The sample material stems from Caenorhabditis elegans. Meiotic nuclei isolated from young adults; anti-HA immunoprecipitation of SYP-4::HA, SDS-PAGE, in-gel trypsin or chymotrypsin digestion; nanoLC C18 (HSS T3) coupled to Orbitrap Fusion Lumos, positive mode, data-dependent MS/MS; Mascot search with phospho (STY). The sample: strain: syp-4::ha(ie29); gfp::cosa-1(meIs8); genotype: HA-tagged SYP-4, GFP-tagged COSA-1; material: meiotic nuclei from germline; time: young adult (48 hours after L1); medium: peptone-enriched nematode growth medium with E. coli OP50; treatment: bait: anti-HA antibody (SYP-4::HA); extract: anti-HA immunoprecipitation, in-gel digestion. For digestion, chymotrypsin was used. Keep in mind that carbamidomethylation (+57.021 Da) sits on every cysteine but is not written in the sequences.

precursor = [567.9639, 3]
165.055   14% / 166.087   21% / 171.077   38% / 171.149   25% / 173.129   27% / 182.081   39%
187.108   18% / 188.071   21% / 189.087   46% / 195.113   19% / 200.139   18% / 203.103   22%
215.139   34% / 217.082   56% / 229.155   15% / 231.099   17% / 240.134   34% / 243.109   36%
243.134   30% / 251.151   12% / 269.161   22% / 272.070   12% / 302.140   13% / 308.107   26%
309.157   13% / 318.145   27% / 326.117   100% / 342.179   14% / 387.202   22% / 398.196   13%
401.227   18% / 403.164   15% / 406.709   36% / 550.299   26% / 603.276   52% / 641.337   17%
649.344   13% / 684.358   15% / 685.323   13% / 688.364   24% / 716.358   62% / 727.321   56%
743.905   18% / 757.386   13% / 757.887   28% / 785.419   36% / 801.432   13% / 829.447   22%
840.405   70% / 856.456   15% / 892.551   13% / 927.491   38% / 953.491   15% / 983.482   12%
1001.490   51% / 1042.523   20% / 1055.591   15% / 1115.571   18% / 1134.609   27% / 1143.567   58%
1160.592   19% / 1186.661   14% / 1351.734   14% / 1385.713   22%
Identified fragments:
| m/z | ion |
|---|---|
| 217.082 | b2 |
| 603.276 | b5 |
| 302.140 | b5²⁺ |
| 716.358 | b6 |
| 829.447 | b7 |
| 1001.490 | b9 |
| 1143.567 | b11 |
| 1385.713 | b13 |
| 757.386 | b14²⁺ |
| 406.709 | b7-NH3²⁺ |
| 983.482 | b9-H2O |
| 189.087 | a2 |
| 688.364 | a6 |
| 1115.571 | a11 |
| 342.179 | internal NQV |
| 387.202 | internal TER |
Shortlist:
#1 TDTERLIGDAAKNQVA, confident
Mods: none
Molecular formula: C70H120N22O27
Error: +0.3 ppm
Cleavages seen: 8 of 15
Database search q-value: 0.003
Taxon: Caenorhabditis elegans
Measured neutral mass: 1700.870 Da
Cleavage: one end was not made by the enzyme
Residues whose order the peaks leave open: T1-D2, T3-R5, G8-D9, K12-N13, V15-A16